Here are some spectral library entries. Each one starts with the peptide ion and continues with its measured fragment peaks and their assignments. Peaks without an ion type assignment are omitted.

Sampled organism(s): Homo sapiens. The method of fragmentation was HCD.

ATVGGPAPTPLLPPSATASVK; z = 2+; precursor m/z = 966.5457
| 147.113 | 2 | [y1];
| 212.103 | 6 | [GGP internal];
| 226.119 | 2 | [GPA internal];
| 254.150 | 5 | [b3-H2O];
| 283.140 | 10 | [GGPA internal];
| 333.213 | 4 | [y3];
| 358.210 | 2 | [a5];
| 367.198 | 3 | [PAPT internal];
| 368.193 | 7 | [b5-H2O];
| 386.204 | 6 | [b5];
| 404.251 | 2 | [y4];
| 465.245 | 10 | [b6-H2O];
| 483.256 | 2 | [b6];
| 505.297 | 4 | [y5];
| 522.329 | 6 | [PTPLL internal];
| 526.298 | 8 | [a7];
| 536.283 | 33 | [b7-H2O];
| 554.294 | 19 | [b7];
| 590.851 | 8 | [y12++];
| 680.896 | 2 | [y14-H2O++];
| 689.901 | 8 | [y14++];
| 690.408 | 12 | [y14++ isotope];
| 734.385 | 8 | [b9-H2O];
| 752.393 | 16 | [b9];
| 760.419 | 5 | [y8];
| 773.947 | 19 | [y16++];
| 802.456 | 10 | [y17++];
| 830.965 | 13 | [y18++];
| 831.468 | 15 | [y18++ isotope];
| 857.473 | 100 | [y9];
| 880.499 | 5 | [y19++];
| 957.535 | 5 | [prec-H2O++];
| 962.528 | 5 | [b11];
| 970.555 | 12 | [y10];
| 1057.605 | 9 | [b12-H2O];
| 1075.614 | 24 | [b12];
| 1180.696 | 52 | [y12];
| 1281.741 | 3 | [y13];
| 1378.796 | 64 | [y14];
| 1449.820 | 5 | [y15];
| 1546.877 | 6 | [y16];
| 1603.900 | 2 | [y17]
Confidence: very strong

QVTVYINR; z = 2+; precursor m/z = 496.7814
| 136.076 | 14 | [immonium Y];
| 158.093 | 4 | [y1-NH3];
| 173.129 | 15 | [VT-CO internal];
| 175.120 | 20 | [y1];
| 183.113 | 25 | [VT-H2O internal];
| 200.140 | 33 | [a2];
| 201.124 | 12 | [VT internal];
| 210.124 | 17 | [b2-H2O];
| 228.135 | 10 | [b2];
| 272.135 | 7 | [y2-NH3];
| 289.163 | 10 | [y2];
| 311.172 | 9 | [b3-H2O];
| 312.156 | 14 | [b3-NH3];
| 402.248 | 23 | [y3];
| 411.224 | 7 | [b4-NH3];
| 487.775 | 42 | [prec-H2O++];
| 548.284 | 5 | [y4-NH3];
| 565.312 | 98 | [y4];
| 664.380 | 35 | [y5];
| 765.427 | 100 | [y6];
| 864.499 | 4 | [y7]
Confidence: very strong

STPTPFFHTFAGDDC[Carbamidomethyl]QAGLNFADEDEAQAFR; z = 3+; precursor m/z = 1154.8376
| 120.081 | 12 | [immonium F];
| 133.043 | 5 | [immonium C(cam)];
| 161.092 | 13 | [a2];
| 171.112 | 25 | [GL internal];
| 175.119 | 25 | [y1];
| 181.097 | 7 | [TP-H2O internal];
| 189.087 | 17 | [b2];
| 199.108 | 41 | [TP internal];
| 234.123 | 11 | [NF-CO internal];
| 245.129 | 5 | [PF internal];
| 262.118 | 9 | [NF internal];
| 268.129 | 8 | [b3-H2O];
| 285.156 | 9 | [GLN internal];
| 289.096 | 7 | [C[Carbamidomethyl]Q internal];
| 322.187 | 20 | [y2];
| 333.155 | 4 | [NFA internal];
| 356.193 | 6 | [AGLN internal];
| 360.133 | 5 | [C[Carbamidomethyl]QA internal];
| 369.177 | 5 | [b4-H2O];
| 387.187 | 9 | [b4];
| 392.198 | 6 | [PFF internal];
| 393.224 | 31 | [y3];
| 404.126 | 5 | [DC[Carbamidomethyl]Q internal];
| 417.154 | 5 | [C[Carbamidomethyl]QAG internal];
| 432.224 | 6 | [GLNF internal];
| 521.283 | 18 | [y4];
| 592.319 | 27 | [y5];
| 721.362 | 40 | [y6];
| 727.359 | 4 | [PTPFFH internal];
| 836.390 | 34 | [y7];
| 915.437 | 6 | [b8];
| 947.421 | 13 | [y8-H2O];
| 965.431 | 38 | [y8];
| 1016.483 | 7 | [b9];
| 1080.457 | 80 | [y9];
| 1133.488 | 9 | [y10-H2O];
| 1145.540 | 4 | [b10-H2O];
| 1151.496 | 100 | [y10];
| 1163.554 | 7 | [b10];
| 1234.588 | 9 | [b11];
| 1298.563 | 42 | [y11];
| 1395.580 | 7 | [y12-NH3];
| 1412.604 | 42 | [y12];
| 1521.650 | 6 | [b14];
| 1582.709 | 22 | [y14]
Confidence: very strong

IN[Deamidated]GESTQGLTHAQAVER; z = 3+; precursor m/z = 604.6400
| 110.073 | 6 | [immonium H];
| 173.057 | 6 | [N[Deamidated]G internal];
| 175.120 | 21 | [y1];
| 187.073 | 5 | [GE internal];
| 201.124 | 11 | [a2];
| 229.119 | 18 | [b2];
| 302.101 | 10 | [N[Deamidated]GE internal];
| 304.163 | 5 | [y2];
| 389.135 | 5 | [N[Deamidated]GES internal];
| 456.241 | 8 | [y8++];
| 474.268 | 9 | [y4];
| 541.292 | 21 | [y10++];
| 596.323 | 5 | [y11-H2O++];
| 596.808 | 33 | [y11-NH3++];
| 602.331 | 17 | [y5];
| 655.849 | 26 | [y12++];
| 673.366 | 38 | [y6];
| 699.365 | 48 | [y13++];
| 699.866 | 53 | [y13++ isotope];
| 783.884 | 9 | [y15-NH3++];
| 792.393 | 53 | [y15++];
| 810.423 | 28 | [y7];
| 840.906 | 25 | [y16-H2O++];
| 841.403 | 30 | [y16-NH3++];
| 849.909 | 100 | [y16++];
| 911.472 | 31 | [y8];
| 1024.570 | 7 | [y9];
| 1081.582 | 29 | [y10];
| 1209.650 | 7 | [y11]
Confidence: strong